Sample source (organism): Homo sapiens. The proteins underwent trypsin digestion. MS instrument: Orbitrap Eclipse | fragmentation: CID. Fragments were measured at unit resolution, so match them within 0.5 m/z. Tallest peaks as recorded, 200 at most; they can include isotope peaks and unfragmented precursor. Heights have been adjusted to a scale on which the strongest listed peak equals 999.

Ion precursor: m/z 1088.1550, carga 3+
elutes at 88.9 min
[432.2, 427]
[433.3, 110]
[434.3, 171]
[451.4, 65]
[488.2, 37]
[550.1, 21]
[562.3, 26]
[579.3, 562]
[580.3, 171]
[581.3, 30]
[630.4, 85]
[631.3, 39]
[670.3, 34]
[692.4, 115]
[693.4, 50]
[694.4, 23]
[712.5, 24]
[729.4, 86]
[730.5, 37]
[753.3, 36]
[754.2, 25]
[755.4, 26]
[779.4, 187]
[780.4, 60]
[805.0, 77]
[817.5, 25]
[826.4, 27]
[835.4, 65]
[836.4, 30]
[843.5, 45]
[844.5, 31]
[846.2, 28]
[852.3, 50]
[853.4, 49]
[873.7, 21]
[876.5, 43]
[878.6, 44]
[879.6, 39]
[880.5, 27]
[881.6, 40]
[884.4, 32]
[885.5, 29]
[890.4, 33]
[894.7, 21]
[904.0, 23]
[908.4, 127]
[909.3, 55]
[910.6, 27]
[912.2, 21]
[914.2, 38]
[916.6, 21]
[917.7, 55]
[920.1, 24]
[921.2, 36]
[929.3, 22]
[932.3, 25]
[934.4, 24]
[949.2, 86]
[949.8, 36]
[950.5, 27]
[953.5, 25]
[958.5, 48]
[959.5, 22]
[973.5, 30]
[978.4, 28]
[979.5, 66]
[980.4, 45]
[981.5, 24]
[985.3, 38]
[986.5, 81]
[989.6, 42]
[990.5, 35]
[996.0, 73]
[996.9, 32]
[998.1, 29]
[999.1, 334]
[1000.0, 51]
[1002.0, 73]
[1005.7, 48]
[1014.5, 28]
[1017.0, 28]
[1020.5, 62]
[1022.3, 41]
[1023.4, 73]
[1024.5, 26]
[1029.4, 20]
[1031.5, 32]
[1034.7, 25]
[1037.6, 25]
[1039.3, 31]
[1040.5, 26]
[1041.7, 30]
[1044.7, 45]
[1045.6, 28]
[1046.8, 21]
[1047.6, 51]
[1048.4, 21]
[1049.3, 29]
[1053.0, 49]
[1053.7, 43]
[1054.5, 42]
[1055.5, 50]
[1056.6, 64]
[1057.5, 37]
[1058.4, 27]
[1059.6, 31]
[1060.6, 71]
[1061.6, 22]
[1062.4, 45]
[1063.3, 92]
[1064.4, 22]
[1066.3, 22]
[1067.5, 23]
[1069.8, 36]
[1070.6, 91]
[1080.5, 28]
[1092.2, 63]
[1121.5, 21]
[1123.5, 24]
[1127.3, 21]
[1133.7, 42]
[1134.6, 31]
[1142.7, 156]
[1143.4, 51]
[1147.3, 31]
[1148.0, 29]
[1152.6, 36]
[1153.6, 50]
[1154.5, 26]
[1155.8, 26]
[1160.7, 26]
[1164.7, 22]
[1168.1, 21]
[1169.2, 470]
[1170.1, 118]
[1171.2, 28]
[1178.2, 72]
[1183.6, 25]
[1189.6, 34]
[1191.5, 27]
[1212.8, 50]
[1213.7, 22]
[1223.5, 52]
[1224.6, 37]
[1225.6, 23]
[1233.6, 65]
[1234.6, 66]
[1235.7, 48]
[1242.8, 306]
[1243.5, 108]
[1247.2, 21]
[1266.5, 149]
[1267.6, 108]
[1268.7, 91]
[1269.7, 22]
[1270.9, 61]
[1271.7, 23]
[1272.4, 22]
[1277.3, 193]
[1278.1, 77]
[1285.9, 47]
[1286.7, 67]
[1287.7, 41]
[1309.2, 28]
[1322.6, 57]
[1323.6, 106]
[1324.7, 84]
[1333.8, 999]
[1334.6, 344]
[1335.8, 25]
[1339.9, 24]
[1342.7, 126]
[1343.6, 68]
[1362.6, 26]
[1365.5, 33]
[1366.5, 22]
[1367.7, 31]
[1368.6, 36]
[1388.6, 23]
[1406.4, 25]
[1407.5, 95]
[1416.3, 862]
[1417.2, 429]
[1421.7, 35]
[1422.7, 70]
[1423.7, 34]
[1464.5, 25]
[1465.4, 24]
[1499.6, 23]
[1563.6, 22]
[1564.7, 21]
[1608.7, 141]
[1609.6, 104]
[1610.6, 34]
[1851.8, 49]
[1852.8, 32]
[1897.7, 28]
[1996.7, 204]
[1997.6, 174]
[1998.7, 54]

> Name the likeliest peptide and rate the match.
(tmtpro)-EPVVNDEM(ox)C(cam)DVC(cam)EVWTAESLFPC(cam)R (confident)

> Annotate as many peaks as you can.
432.2 (y3) | 433.3 (y3 13C) | 434.3 (b1) | 579.3 (y4) | 580.3 (y4 13C) | 630.4 (b3) | 631.3 (b3 13C) | 692.4 (y5) | 693.4 (y5 13C) | 729.4 (b4) | 730.5 (b4 13C) | 779.4 (y6) | 780.4 (y6 13C) | 843.5 (b5) | 844.5 (b5 13C) | 890.4 (y7-H2O) | 908.4 (y7) | 909.3 (y7 13C) | 949.2 (b13^2) | 958.5 (b6) | 959.5 (b6 13C) | 979.5 (y8) | 980.4 (y8 13C) | 999.1 (b14^2) | 1070.6 (b7-NH3) | 1080.5 (y9) | 1142.7 (b16^2) | 1169.2 (b17-H2O^2) | 1234.6 (b8) | 1235.7 (b8 13C) | 1242.8 (b18^2) | 1266.5 (y10) | 1277.3 (b19-H2O^2) | 1333.8 (b20-H2O^2) | 1342.7 (b20^2) | 1416.3 (b21^2) | 1608.7 (b11) | 1609.6 (b11 13C)

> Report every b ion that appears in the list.
b1, b3, b4, b5, b6, b8, b11, b13, b14, b16, b18, b20 and b21.

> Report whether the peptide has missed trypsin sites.
Zero missed sites.